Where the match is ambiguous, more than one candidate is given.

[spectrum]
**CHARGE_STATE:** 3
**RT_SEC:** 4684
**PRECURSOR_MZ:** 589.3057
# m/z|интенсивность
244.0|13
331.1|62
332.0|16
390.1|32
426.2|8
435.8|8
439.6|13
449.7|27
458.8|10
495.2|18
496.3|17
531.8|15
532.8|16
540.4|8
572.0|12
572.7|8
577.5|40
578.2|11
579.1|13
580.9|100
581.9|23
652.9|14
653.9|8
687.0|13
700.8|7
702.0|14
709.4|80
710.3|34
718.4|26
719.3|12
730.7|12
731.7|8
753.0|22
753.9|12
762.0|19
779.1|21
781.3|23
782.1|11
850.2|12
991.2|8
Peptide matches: {"GFTPSLVDVYNELSPK": "99%"}
Mods: none; Molecular formula: C81H124N18O26; Calculated mass: 1764.8934 Da; Cleavages seen: 7 of 15; Order taken from the database: G1-F2, P4-V7, D8-V9, N11-L13, P15-K16
Peaks accounted for: 709.4 b13-H2O(2+); 331.1 y3; 449.7 b9-H2O(2+); 718.4 b13(2+); 781.3 y14(2+); 762.0 b14(2+); 532.8 y9(2+); 702.0 b7; 652.9 b12-H2O(2+); 244.0 y2; 687.0 y6; 850.2 y7; 730.7 y13(2+); 458.8 b9(2+); 540.4 b10(2+)

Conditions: Proteins were proteolysed with trypsin. Fragmented using CID. The fragment scans are low resolution (about ±0.5 m/z).